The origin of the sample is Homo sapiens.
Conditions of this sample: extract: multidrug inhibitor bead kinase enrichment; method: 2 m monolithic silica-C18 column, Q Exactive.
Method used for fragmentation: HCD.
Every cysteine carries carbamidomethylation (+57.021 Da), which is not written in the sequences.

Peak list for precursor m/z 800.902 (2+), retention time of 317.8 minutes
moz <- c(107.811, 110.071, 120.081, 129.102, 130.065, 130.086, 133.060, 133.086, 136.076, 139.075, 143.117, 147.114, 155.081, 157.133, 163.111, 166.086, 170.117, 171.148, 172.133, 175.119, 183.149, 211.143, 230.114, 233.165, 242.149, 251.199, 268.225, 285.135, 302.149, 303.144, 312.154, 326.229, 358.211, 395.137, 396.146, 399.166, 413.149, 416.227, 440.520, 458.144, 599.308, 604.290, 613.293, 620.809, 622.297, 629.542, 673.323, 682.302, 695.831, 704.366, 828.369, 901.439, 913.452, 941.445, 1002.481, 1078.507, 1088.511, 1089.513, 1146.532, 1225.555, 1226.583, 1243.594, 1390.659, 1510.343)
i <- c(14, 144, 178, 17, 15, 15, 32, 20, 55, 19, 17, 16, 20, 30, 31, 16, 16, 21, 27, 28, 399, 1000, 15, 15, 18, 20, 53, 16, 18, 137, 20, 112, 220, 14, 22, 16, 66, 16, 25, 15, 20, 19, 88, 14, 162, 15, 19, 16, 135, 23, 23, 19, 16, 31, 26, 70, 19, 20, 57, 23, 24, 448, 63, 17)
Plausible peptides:
* PLFPGSTVEEQLHF (99%)
Calculated mass: 1599.7933 Da; Matched intensity: 75%; Protein: Cyclin-dependent kinase 16 (CDK16, Q00536); Neutral mass: 1599.789 Da; Order not shown by the fragments: P1-L2, V8-E9, E10-Q11
Assignments:
110.071: imm H
120.081: imm F
155.081: PG internal
166.086: y1
183.149: a2
211.143: b2
242.149: QL internal
285.135: y2-H2O
302.149: FPG internal
303.144: y2
358.211: b3
416.227: y3
599.308: b6
613.293: y11-H2O²⁺
622.297: y11²⁺
673.323: y5
695.831: y12²⁺
901.439: y7
1002.481: y8
1089.513: y9
1146.532: y10
1243.594: y11
1390.659: y12